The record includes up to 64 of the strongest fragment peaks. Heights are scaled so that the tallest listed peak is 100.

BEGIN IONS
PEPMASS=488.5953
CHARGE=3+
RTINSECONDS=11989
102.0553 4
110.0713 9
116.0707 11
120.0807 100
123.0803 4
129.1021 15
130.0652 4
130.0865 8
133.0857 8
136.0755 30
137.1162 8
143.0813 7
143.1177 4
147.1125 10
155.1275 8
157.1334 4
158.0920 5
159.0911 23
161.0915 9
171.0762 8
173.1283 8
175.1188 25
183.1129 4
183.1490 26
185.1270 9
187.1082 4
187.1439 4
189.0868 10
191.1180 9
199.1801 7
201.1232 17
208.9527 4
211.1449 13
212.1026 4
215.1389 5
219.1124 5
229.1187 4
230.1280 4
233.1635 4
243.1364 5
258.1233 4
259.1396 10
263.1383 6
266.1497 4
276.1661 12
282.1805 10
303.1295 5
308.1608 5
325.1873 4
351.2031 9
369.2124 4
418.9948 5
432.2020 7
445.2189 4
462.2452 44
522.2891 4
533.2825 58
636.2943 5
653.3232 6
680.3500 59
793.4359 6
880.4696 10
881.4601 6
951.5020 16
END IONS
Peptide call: STNPIASIFAWTR, probability 0.99
PTMs: none | Elemental formula: C67H102N18O19 | Mass error: +4.9 ppm
Fragment ions: [(120.0807, "immonium F"), (680.3500, "y5+"), (533.2825, "y4+"), (462.2452, "y3+"), (183.1490, "internal-PI-CO"), (175.1188, "y1+"), (159.0911, "immonium W"), (201.1232, "internal-SI"), (951.5020, "y8+"), (211.1449, "internal-PI"), (276.1661, "y2+"), (282.1805, "internal-PIA"), (259.1396, "y2-NH3+"), (189.0868, "b2+"), (880.4696, "y7+"), (185.1270, "internal-IA"), (191.1180, "internal-FA-CO"), (161.0915, "a2+"), (173.1283, "internal-SI-CO"), (171.0762, "b2-H2O+"), (653.3232, "b7-H2O+"), (793.4359, "y6+"), (219.1124, "internal-FA"), (303.1295, "b3+"), (158.0920, "y1-NH3+"), (325.1873, "internal-NPI"), (230.1280, "internal-AW-CO"), (183.1129, "internal-SI-H2O"), (445.2189, "y3-NH3+"), (212.1026, "internal-NP"), (258.1233, "internal-AW"), (369.2124, "internal-PIAS"), (157.1334, "internal-IA-CO")]

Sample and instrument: In terms of species, the sample is from Homo sapiens. Sample details: material: breast tumour tissue (FFPE) spiked with super-SILAC mix. Precursor fragmentation: HCD.